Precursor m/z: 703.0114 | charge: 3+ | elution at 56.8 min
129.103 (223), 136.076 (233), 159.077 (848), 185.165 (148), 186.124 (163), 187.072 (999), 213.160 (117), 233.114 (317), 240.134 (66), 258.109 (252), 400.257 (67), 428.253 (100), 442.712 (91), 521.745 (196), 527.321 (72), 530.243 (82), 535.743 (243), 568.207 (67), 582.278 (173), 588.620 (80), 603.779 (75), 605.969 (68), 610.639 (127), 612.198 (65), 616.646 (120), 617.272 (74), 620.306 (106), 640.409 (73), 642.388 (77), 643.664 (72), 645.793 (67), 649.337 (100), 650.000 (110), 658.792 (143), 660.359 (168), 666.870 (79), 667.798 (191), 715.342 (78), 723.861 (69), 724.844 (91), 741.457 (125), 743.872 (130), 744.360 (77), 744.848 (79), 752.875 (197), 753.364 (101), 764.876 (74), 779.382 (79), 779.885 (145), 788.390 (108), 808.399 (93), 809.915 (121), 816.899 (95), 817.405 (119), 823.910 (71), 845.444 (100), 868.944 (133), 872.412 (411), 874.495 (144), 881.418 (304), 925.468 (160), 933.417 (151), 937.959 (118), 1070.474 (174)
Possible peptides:
- DAANNYARGHYTIGKEIVD - 99%
Chemical formula: C91H139N27O31 | Calculated mass: 2106.0130 Da | Share of listed intensity explained: 59% | Backbone bonds with an ion: 10 of 18 | Cleavage: one end was not made by the enzyme | Order taken from the database: D1-A2, N4-G9, G14-K15, V18-D19
Fragment annotation:
233.114 y2
660.359 y6
874.495 y8
925.468 y16^2
187.072 b2
258.109 b3
933.417 b9
1070.474 b10
535.743 b10^2
617.272 b11^2
667.798 b12^2
816.899 b15^2
881.418 b16^2
937.959 b17^2
658.792 b12-H2O^2
715.342 b13-H2O^2
872.412 b16-H2O^2
159.077 a2
185.165 internal-IV-CO
186.124 internal-GK
213.160 internal-IV
400.257 internal-TIGK
428.253 internal-IGKE
136.076 immonium Y
817.405 b15^2 M+1

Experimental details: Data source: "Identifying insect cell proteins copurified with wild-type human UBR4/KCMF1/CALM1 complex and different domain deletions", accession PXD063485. Sample species: Trichoplusia ni. Experimental condition: strain: High Five cells; material: purified recombinant human UBR4/KCMF1/CALM1 complex with copurified insect proteins; extract: HisTrap affinity and size-exclusion purification. Peptides were produced with Asp-N as the protease. Acquired on Orbitrap Exploris 480 with HCD.